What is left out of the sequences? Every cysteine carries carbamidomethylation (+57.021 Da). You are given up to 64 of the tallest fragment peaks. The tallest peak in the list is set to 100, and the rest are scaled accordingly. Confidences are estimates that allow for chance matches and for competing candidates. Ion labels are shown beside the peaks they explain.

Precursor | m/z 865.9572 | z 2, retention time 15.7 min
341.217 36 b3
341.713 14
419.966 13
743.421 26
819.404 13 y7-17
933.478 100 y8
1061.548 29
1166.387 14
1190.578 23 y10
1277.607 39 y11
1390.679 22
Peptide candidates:
- VQLLSEQPQTVDFAR (90%)
Chemical formula: C76H123N21O25
Bonds covered: 4 of 14
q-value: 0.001
Precursor neutral mass: 1729.900 Da

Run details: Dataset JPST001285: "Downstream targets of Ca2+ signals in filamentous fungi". Experimental condition: organism: Aspergillus nidulans. Peptides were produced with trypsin as the protease. The spectra come from Q Exactive, and fragmentation was by HCD.